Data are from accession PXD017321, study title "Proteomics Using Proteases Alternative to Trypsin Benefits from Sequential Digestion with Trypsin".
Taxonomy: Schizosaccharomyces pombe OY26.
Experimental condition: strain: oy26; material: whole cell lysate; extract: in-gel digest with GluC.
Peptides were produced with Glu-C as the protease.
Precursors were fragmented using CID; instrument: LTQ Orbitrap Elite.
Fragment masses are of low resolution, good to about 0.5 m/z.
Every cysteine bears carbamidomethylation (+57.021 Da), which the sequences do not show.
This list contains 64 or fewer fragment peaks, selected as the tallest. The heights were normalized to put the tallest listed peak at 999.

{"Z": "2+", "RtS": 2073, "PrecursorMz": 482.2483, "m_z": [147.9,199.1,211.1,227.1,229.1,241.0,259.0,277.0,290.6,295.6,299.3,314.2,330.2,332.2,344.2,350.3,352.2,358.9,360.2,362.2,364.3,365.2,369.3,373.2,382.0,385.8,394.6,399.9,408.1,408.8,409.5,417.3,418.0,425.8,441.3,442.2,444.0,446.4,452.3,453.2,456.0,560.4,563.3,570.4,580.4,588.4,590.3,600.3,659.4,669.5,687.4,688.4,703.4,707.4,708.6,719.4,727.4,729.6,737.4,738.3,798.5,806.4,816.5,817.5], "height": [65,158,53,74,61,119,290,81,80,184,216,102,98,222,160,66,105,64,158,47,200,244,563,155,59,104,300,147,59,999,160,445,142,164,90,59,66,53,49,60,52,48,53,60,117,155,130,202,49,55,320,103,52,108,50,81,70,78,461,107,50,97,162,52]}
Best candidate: ILHSHVEE (confidence 99%)
Modifications: none
Calculated monoisotopic mass: 962.4821 Da
Mass error: -0.1 ppm
Bonds covered: 6 of 7
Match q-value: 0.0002
Protein: Vigilin 1 (vgl1, O59810)
Protein's organism: Schizosaccharomyces pombe
Measured neutral mass: 962.482 Da
What each peak is:
b7^2 408.8
y6^2 369.3
y6 737.4
b6 687.4
y5 600.3
b3 364.3
y7^2 425.8
b7 816.5
b6^2 344.2
a2 199.1
b5 588.4
y6 isotope 738.3
b6 isotope 688.4
y6-H2O 719.4
y2 277.0
b2 227.1
b5-H2O 570.4
b6-H2O 669.5
b7 isotope 817.5
b7-H2O 798.5
a6 659.4
a5 560.4